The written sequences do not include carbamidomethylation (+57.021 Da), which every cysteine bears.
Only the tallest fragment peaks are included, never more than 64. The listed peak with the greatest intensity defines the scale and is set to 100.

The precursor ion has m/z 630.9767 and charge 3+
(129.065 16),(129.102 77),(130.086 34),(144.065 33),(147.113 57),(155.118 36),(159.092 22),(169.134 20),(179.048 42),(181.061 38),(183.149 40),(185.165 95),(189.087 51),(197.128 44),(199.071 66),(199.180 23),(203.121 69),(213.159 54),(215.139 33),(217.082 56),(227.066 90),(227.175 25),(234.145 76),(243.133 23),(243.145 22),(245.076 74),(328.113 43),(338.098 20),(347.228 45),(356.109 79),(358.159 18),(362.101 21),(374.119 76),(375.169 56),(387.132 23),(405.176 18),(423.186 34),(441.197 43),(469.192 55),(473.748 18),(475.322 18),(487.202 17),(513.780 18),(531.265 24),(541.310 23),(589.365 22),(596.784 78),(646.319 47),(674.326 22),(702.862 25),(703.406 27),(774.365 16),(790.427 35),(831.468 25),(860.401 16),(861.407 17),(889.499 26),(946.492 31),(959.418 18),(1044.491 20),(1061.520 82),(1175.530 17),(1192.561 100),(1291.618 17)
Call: EDEILVMDDQNNKLSK
How sure: 99%
Mods: none | Elemental formula: C78H131N21O31S | Theoretical neutral mass: 1889.9041 Da | Bond coverage: 14 of 15 | Protein: Myosin-11 (MYH11, P35749) | Measured neutral mass: 1889.908 Da
Explained peaks: {"147.113": "y1", "234.145": "y2", "347.228": "y3", "475.322": "y4", "589.365": "y5", "703.406": "y6", "831.468": "y7", "946.492": "y8", "473.748": "y8^2", "1061.520": "y9", "531.265": "y9^2", "1192.561": "y10", "596.784": "y10^2", "1291.618": "y11", "646.319": "y11^2", "702.862": "y12^2", "245.076": "b2", "374.119": "b3", "487.202": "b4", "129.102": "y1-18", "130.086": "y1-17", "1044.491": "y9-17", "1175.530": "y10-17", "227.066": "b2-18", "356.109": "b3-18", "469.192": "b4-18", "217.082": "a2", "185.165": "internal LV-28", "199.180": "internal IL-28", "213.159": "internal LV", "215.139": "internal EI-28", "227.175": "internal IL", "243.133": "internal EI", "243.145": "internal NK", "358.159": "internal DEI", "362.101": "internal MDD"}

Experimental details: The material is from Homo sapiens. The sample: clinical group: histologically normal; time: adult; material: gallbladder; extract: basic reversed-phase peptide fractionation; method: basic reversed-phase fractionation, LTQ Orbitrap Elite; fraction: 18. Fragmentation method: HCD.